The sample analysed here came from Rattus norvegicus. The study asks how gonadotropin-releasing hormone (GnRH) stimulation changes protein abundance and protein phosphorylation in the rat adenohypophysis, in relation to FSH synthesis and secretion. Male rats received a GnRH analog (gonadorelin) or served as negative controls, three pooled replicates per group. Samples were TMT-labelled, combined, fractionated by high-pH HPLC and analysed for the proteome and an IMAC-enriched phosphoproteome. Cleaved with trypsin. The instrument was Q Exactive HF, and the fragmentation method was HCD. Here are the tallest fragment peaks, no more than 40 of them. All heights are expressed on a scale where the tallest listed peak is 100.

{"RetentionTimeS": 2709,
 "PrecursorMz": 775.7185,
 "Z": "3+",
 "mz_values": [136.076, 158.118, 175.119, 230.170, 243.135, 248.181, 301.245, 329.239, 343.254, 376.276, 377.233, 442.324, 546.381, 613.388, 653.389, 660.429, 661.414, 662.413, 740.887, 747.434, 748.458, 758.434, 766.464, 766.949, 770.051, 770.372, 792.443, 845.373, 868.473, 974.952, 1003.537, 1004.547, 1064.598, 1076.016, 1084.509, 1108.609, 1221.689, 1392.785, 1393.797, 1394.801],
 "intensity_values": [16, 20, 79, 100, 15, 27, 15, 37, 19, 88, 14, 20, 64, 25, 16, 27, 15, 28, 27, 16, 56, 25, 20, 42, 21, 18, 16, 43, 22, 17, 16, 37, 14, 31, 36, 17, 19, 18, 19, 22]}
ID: [TMT6plex]-FYIQSPVPAPEPGENTGDR plus a sodium ion in place of a proton (+21.982 Da), site not determined
Match confidence: 40%
Alternatives: none in contention
Neutral mass: 2324.134 Da
Peak labels:
175.119: y1
845.373: y8
974.952: y18++
377.233: b1
653.389: b3
868.473: b5
1064.598: b7
136.076: Y immonium
230.170: tag ion